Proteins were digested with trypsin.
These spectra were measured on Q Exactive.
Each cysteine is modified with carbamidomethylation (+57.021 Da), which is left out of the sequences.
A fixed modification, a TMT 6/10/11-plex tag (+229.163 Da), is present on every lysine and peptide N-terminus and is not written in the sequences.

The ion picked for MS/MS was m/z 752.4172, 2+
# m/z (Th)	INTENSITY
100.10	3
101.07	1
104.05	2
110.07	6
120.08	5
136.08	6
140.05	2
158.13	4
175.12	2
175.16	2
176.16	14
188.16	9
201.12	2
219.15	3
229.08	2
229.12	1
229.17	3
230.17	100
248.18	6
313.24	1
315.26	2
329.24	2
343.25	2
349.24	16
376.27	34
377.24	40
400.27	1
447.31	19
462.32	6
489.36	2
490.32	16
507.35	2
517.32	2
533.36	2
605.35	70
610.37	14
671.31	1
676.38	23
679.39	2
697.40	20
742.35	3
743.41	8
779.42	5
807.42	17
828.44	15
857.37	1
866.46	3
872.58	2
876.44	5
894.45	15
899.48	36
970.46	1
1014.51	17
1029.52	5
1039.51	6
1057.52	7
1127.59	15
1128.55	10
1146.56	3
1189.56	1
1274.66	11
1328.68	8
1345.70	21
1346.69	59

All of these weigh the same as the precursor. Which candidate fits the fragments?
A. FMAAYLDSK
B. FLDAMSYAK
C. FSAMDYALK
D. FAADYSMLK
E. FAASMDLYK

Which one? B, FLDAMSYAK. For the b and y ions, the match counts are 4 for A, 16 for B, 5 for C, 5 for D and 4 for E.

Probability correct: 99%
Peak annotations: 230.17 is tag ion; 605.35 is b(3); 377.24 is b(1); 899.48 is y(6); 376.27 is y(1); 676.38 is b(4); 697.40 is y(4); 447.31 is y(2); 1014.51 is y(7); 807.42 is b(5); 490.32 is b(2); 349.24 is a(1); 894.45 is b(6); 828.44 is y(5); 1127.59 is y(8); 610.37 is y(3); 1128.55 is b(8); 743.41 is precursor-H2O++; 1057.52 is b(7); 462.32 is a(2); 136.08 is immonium Y; 1039.51 is b(7)-H2O; 876.44 is b(6)-H2O; 120.08 is immonium F; 1029.52 is a(7); 779.42 is a(5); 866.46 is a(6); 201.12 is LD-CO internal; 679.39 is y(4)-H2O; 104.05 is immonium M; 229.12 is LD internal